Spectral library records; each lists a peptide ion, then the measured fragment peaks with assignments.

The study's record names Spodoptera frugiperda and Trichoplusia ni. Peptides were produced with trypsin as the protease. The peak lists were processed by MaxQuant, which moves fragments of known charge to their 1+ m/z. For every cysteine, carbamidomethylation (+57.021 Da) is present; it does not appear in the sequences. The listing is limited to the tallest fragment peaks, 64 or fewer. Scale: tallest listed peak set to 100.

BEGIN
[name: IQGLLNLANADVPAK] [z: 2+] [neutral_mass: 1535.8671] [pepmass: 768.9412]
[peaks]
315.2036 : 100 [y3]
299.1722 : 92 [b3]
242.1504 : 61 [b2]
1295.7181 : 60 [y13]
1012.5399 : 54 [y10]
785.4148 : 50 [y8]
1181.5454 : 30
414.2726 : 28 [y4]
1125.6444 : 27 [y11]
131.1174 : 16
178.2078 : 16
1294.5989 : 15
228.1338 : 14 [int LN]
1126.6287 : 13
384.2604 : 13 [a4]
225.1251 : 11 [b2-17]
714.3825 : 11 [y7]
412.2571 : 11 [b4]
147.1123 : 11 [y1]
1183.5680 : 10
175.1207 : 10
664.0500 : 10
201.1252 : 9 [y2-17]
129.1015 : 9 [y1-18]
1364.3439 : 8
355.4408 : 8
431.8281 : 8
282.1455 : 7 [b3-17]
176.4055 : 7
295.4852 : 7
211.8239 : 6
142.4924 : 6
141.1360 : 6
END
How sure: confident, 99%

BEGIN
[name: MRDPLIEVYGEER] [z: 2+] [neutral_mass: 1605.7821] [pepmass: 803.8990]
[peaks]
1606.7950 : 100 [parent]
1204.6188 : 15 [y10]
403.1755 : 8 [b3]
175.1185 : 4 [y1]
178.2358 : 3
304.1602 : 2 [y2]
271.1206 : 2 [b2-17]
1319.6592 : 2 [y11]
881.4025 : 2 [y7]
855.4377 : 2 [b7]
1444.1602 : 2
994.4954 : 1 [y8]
386.1486 : 1 [b3-17]
1238.9575 : 1
483.8595 : 1
1197.5522 : 1
655.0211 : 1
572.7684 : 1
310.2125 : 1
669.9747 : 1
END
How sure: confident, 99%

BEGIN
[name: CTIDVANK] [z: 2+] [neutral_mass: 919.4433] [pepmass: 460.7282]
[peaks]
546.2890 : 100 [y5]
659.3738 : 99 [y6]
234.0910 : 71 [a2]
332.1930 : 56 [y3]
261.1558 : 55 [y2]
431.2611 : 52 [y4]
133.0433 : 47 [a1]
129.1025 : 46 [y1-18]
262.0855 : 44 [b2]
274.1870 : 38
189.0691 : 36
244.0755 : 36 [b2-18]
760.4199 : 36 [y7]
171.0765 : 30
226.1192 : 25
147.1132 : 21 [y1]
490.1993 : 17 [b4]
143.0813 : 17
451.7224 : 15 [parent-18(2+)]
244.1292 : 15 [y2-17]
328.1862 : 14 [int IDV]
286.1394 : 13 [int DVA]
153.0658 : 12
215.1031 : 11 [int DV]
217.0644 : 10
406.2194 : 10
187.1442 : 10
315.1682 : 9 [y3-17]
306.1583 : 9
357.1607 : 9 [b3-18]
130.0860 : 8 [y1-17]
161.0381 : 6
187.1076 : 6 [int DV-28]
472.1871 : 5 [b4-18]
175.1190 : 5
216.0797 : 5
297.1558 : 5
664.3226 : 5
473.1772 : 5
529.2616 : 4 [y5-17]
399.2245 : 4 [int IDVA]
171.1131 : 4 [int VA]
186.0875 : 4 [int AN]
199.0522 : 4
330.1647 : 4 [int TID]
528.2797 : 4 [y5-18]
172.0422 : 4
375.1731 : 4 [b3]
742.4081 : 3 [y7-18]
171.0602 : 3
209.0913 : 3
218.0609 : 3
405.2280 : 3
229.1181 : 3 [int ID]
144.0116 : 3
430.2038 : 3
383.0288 : 3
624.8537 : 3
571.2580 : 3 [b5-18]
201.0333 : 3
237.3050 : 3
705.3622 : 3
645.3473 : 3
224.5029 : 3
END
How sure: confident, 99%

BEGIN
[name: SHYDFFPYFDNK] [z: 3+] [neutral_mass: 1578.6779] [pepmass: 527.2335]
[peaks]
823.4763 : 100
120.0810 : 87 [immonium F]
201.1235 : 61
230.1138 : 54
667.3907 : 46
650.2571 : 39 [b5]
783.3687 : 37 [y6]
173.0922 : 34
503.1894 : 31 [b4]
686.3205 : 31 [y5]
523.2501 : 20 [y4]
622.2565 : 20
325.1400 : 18
225.0982 : 18 [b2]
261.1571 : 17 [y2]
201.0876 : 15
922.5404 : 15
765.4166 : 14
647.7873 : 13
129.1023 : 13 [y1-18]
538.3493 : 12
518.2881 : 12
147.3876 : 12
1419.0206 : 12
412.7468 : 11
572.7870 : 11
664.3256 : 11
1279.7166 : 10
496.1430 : 10
376.1849 : 10 [y3]
288.0164 : 9
174.8290 : 9
220.9078 : 9
165.6653 : 8
179.3218 : 8
171.7378 : 7
124.0850 : 6
END
How sure: confident, 99%